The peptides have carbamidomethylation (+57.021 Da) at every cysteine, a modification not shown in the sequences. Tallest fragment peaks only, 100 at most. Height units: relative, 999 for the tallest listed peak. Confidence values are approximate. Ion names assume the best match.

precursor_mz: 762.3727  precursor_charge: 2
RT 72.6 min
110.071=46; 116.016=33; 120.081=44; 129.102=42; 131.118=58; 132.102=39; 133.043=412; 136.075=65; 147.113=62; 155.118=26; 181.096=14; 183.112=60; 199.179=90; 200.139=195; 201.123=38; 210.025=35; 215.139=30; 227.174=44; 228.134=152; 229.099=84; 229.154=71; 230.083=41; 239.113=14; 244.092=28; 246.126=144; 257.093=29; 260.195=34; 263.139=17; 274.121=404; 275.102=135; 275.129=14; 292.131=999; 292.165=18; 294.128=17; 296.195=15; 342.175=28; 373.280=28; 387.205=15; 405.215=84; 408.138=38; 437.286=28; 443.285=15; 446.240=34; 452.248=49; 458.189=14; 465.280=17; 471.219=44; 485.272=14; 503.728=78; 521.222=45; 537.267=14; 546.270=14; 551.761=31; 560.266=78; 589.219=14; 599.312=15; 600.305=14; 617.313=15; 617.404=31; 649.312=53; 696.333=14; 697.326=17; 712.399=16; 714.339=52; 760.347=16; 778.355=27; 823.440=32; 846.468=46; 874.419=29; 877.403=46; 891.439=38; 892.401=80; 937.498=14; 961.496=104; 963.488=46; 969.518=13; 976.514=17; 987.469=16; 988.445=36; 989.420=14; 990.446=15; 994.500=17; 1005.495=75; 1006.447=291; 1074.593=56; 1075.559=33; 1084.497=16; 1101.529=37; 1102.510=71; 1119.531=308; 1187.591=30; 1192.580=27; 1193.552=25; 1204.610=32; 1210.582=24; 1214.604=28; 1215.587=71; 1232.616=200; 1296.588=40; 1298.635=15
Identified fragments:
y_1 +L: 132.102
y_2 +C: 292.131
y_3 +L: 405.215
b_2 +NL: 228.134
b_3 +N: 342.175
b_4 +E: 471.219
b_5 +K: 599.312
b_6 +D: 714.339
b_7 +Y: 877.403
b_8 +E: 1006.447
b_8(2+): 503.728
b_9 +L: 1119.531
b_9(2+): 560.266
b_10 +L: 1232.616
y_2-18: 274.121
y_3-18: 387.205
b_6-18: 696.333
b_8-18: 988.445
b_8-17: 989.420
b_9-18: 1101.529
b_9-17: 1102.510
b_9-17(2+): 551.761
b_10-18: 1214.604
b_10-17: 1215.587
a_2: 200.139
internal LL-28: 199.179
internal LL: 227.174
internal NE: 244.092
internal DYE: 408.138
internal LNEK: 485.272
internal DYEL: 521.222
immonium C(cam): 133.043
immonium Y: 136.075
Top hit: NLNEKDYELLCL
Assignment confidence: 0.99
Other contenders: none found
Modified residues: only the fixed ones; Calculated mass: 1522.7337 Da; Error: -1.9 ppm; Bonds covered: 10 of 11; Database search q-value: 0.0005; Source protein: Serotransferrin (TF, P02787); Residues: 572-583

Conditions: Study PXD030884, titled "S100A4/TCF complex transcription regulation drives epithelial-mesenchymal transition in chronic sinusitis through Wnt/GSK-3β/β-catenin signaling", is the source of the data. Organism: Homo sapiens. Enzymatic digestion was performed using trypsin. For these measurements the instrument was Q Exactive HF and fragmentation was done by HCD.